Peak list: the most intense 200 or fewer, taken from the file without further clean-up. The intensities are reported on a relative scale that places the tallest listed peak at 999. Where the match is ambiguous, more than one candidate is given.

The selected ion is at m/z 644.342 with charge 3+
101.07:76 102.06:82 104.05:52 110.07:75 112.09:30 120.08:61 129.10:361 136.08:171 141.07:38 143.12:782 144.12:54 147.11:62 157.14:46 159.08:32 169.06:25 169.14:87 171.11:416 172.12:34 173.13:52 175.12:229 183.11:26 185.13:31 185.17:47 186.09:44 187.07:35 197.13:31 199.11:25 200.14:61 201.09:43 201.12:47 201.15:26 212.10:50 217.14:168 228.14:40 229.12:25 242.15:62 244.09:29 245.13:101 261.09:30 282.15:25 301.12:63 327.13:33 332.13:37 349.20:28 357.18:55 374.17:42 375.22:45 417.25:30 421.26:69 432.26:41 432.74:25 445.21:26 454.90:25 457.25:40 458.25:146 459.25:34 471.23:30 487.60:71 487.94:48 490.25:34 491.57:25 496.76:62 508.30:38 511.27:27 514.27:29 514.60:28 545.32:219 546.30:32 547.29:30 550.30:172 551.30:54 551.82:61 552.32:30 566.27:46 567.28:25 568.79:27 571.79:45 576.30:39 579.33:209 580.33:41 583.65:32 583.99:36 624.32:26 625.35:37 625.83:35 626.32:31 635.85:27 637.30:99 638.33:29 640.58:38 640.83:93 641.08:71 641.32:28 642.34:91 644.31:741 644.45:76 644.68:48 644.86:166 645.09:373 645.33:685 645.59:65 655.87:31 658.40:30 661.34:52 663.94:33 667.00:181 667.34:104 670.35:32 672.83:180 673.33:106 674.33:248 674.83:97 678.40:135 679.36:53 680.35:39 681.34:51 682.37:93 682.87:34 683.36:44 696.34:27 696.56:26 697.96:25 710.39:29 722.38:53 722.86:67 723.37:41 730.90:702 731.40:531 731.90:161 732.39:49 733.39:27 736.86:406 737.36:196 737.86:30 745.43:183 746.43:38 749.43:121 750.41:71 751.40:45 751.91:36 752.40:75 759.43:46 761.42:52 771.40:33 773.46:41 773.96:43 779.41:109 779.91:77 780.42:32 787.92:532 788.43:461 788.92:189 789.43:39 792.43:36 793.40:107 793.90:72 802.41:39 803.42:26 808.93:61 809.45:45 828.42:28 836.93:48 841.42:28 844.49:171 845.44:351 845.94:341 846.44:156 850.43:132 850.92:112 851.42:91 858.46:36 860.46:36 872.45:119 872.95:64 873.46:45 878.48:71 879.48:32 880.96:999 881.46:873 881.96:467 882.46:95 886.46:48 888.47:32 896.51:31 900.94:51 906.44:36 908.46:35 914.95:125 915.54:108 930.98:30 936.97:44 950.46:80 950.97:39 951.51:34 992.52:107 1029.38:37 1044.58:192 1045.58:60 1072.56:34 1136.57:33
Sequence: AVADNPNFSLSRLEIER [firm]
Matched intensity: 43%; Bonds covered: 10 of 16; Protein: Probable nicotinate-nucleotide adenylyltransferase (nadD, A0A8S0XUG5); Location: 88-104; Protein's organism: Acididesulfobacillus acetoxydans; Measured neutral mass: 1930.004 Da; Residues whose order the peaks leave open: A1-V2, L10-E14, I15-E16
Fragment assignments: 102.06 [immonium E]; 112.09 [immonium R-NH3]; 120.08 [immonium F]; 143.12 [a2]; 144.12 [a2 isotope]; 159.08 [int(AD-CO)]; 171.11 [b2]; 172.12 [b2 isotope]; 173.13 [int(SL-CO)]; 175.12 [y1]; 183.11 [int(SL-H2O)]; 187.07 [int(AD)]; 201.12 [int(SL)]; 212.10 [int(NP)]; 242.15 [b3]; 301.12 [int(ADN)]; 327.13 [int(DNP)]; 357.18 [b4]; 417.25 [y3]; 508.30 [y8++]; 551.82 [y9++]; 552.32 [y9++ isotope]; 625.35 [y10++]; 682.37 [y11++]; 682.87 [y11++ isotope]; 722.38 [y12-NH3++]; 730.90 [y12++]; 731.40 [y12++ isotope]; 731.90 [y12++ 2nd isotope]; 779.41 [y13-NH3++]; 779.91 [y13-NH3++ isotope]; 787.92 [y13++]; 788.43 [y13++ isotope]; 788.92 [y13++ 2nd isotope]; 789.43 [y13++ 3rd isotope]; 836.93 [y14-NH3++]; 845.44 [y14++]; 845.94 [y14++ isotope]; 846.44 [y14++ 2nd isotope]; 872.45 [y15-NH3++]; 872.95 [y15-NH3++ isotope]; 873.46 [y15-NH3++ 2nd isotope]; 880.96 [y15++]; 881.46 [y15++ isotope]; 881.96 [y15++ 2nd isotope]; 882.46 [y15++ 3rd isotope]
Likely also present: IMEAVSIPVMAK (2+, m/z 644.86): 147.11 [y1]; 245.13 [b2]; 374.17 [b3]; 545.32 [y5]; 658.40 [y6]; 745.43 [y7]; 915.54 [y9]; 1044.58 [y10]

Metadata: The sample was prepared from Acididesulfobacillus acetoxydans. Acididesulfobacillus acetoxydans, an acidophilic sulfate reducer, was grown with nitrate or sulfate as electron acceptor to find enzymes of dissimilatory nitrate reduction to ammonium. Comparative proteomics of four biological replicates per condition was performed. Sample details: strain: DSM 29876; material: cells; medium: anoxic basal medium with glycerol and yeast extract; time: mid-exponential phase; treatment: sulfate as electron acceptor (20 mM sulfate). Enzyme used for proteolysis: trypsin. Fragment spectra were generated by HCD and measured on Orbitrap Exploris 480.